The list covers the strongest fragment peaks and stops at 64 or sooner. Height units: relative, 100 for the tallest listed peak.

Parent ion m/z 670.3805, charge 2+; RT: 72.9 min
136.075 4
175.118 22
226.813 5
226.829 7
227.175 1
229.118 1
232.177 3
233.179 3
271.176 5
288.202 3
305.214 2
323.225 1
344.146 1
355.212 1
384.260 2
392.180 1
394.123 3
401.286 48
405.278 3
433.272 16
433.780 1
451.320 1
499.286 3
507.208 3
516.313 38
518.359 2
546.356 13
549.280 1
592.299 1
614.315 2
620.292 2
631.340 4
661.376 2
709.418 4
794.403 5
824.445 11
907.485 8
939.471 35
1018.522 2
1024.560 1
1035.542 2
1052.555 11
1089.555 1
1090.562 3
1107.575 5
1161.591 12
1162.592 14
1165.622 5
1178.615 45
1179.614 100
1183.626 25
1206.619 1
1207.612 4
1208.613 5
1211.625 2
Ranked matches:
* [TMTpro]-QLYDDLLR, probability 99%
Mods: a TMTpro tag on the N-terminus | Formula: C54[13C]7H99N13[15N]2O18 | Explained intensity: 50% | Observed mass: 1338.746 Da
Peak assignments: 136.075 -> Imm-Y, 175.118 -> y1+, 227.175 -> internal LL, 229.118 -> internal DL, 271.176 -> y2-NH3+, 288.202 -> y2+, 305.214 -> intact tag, 344.146 -> internal DDL, 384.260 -> y3-NH3+, 392.180 -> internal LYD, 394.123 -> internal YDD, 401.286 -> y3+, 405.278 -> a1+, 433.272 -> b1+, 499.286 -> y4-NH3+, 507.208 -> internal LYDD, 516.313 -> y4+, 518.359 -> a2+, 546.356 -> b2+, 614.315 -> y5-NH3+, 631.340 -> y5+, 661.376 -> precursor-H2O++, 709.418 -> b3+, 794.403 -> y6+, 824.445 -> b4+, 907.485 -> y7+, 939.471 -> b5+, 1024.560 -> a6+, 1052.555 -> b6+

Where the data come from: Proteolysis was carried out with trypsin. The experiment used Orbitrap Fusion Lumos as its mass spectrometer.